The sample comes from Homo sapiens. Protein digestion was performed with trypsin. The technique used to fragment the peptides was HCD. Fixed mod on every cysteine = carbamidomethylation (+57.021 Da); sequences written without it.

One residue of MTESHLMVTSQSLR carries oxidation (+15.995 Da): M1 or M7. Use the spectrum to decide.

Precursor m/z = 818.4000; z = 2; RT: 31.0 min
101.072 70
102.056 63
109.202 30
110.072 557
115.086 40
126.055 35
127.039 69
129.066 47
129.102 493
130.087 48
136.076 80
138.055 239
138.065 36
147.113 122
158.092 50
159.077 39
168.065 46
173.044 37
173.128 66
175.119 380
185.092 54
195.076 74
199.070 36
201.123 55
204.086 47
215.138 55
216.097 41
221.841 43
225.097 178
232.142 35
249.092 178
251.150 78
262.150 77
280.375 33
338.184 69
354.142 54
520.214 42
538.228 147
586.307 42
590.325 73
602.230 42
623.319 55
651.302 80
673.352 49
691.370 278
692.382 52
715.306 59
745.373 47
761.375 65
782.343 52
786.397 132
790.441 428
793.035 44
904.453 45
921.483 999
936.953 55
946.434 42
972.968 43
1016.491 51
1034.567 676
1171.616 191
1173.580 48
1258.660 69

The peptide is M(+15.99)TESHLMVTSQSLR; the site is M1. Looking at y8 at 921.483, y9 at 1034.567 and y10 at 1171.616, the match is with M1, not with M7.

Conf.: 0.90
Labelled peaks:
Imm-Q: 101.072
Imm-E: 102.056
Imm-H: 110.072
y1-NH3: 158.092
VT-CO internal: 173.128
y1: 175.119
b2-CH4SO: 185.092
VT internal: 201.123
SQ internal: 216.097
SH internal: 225.097
b2: 249.092
HL internal: 251.150
SHL internal: 338.184
ESH internal: 354.142
b5-CH4SO: 538.228
y10²⁺: 586.307
y5: 590.325
b5: 602.230
y6-H2O: 673.352
y6: 691.370
b6: 715.306
precursor-CH4SO²⁺: 786.397
y7: 790.441
y8-NH3: 904.453
y8: 921.483
y9: 1034.567
y10: 1171.616
y11: 1258.660